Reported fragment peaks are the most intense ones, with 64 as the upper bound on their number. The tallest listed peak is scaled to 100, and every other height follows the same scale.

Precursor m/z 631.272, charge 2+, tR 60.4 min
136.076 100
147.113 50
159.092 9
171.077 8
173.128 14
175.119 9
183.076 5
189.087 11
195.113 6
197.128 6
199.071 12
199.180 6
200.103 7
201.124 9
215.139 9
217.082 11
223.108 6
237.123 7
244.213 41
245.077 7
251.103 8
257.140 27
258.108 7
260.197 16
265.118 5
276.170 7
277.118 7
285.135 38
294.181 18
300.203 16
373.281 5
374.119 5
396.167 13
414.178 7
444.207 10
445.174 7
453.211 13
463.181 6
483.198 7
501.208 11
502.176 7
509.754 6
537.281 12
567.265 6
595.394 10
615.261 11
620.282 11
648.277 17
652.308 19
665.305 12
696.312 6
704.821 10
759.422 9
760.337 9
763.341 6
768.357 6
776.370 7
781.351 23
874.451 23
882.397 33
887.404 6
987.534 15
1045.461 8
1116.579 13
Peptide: ESYTEDGWFK (firm, 99%)
Modifications: none
Calculated mass: 1260.5299 Da
Matched intensity: 38%
Bond coverage: 7 of 9
From protein: Acyl-CoA synthetase, putative (EHI_010560, C4LYU3)
Location: 396-405
Species: Entamoeba histolytica
Precursor neutral mass: 1260.529 Da
Interpreted peaks:
| m/z | ion |
|---|---|
| 136.076 | Y immonium |
| 147.113 | y1 |
| 882.397 | y7 |
| 781.351 | y6 |
| 652.308 | y5 |
| 294.181 | y2 |
| 199.071 | b2-H2O |
| 537.281 | y4 |
| 217.082 | b2 |
| 189.087 | a2 |
| 159.092 | W immonium |
| 1045.461 | y8 |
| 276.170 | y2-H2O |
| 763.341 | y6-H2O |
| 463.181 | b4-H2O |
Probable co-eluting peptide: HFESFKELDEEQLIK, charge 3, m/z 631.32; its peaks: y2 260.197, b2 285.135, y3 373.281, b3 414.178, b4 501.208, b5 648.277, y6 759.422, b6 776.370, y7 874.451, y8 987.534, y9 1116.579

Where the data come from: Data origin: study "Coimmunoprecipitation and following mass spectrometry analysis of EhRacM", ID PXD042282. The biological material was derived from Entamoeba histolytica HM-1:IMSS. The sample: strain: HM-1:IMSS; material: trophozoites; genotype: empty vector (pEhEx-HA mock); treatment: DSP crosslinking; medium: BIS medium; extract: anti-HA co-immunoprecipitation eluate. Proteolysis: trypsin. Which instrument? Orbitrap Fusion Lumos.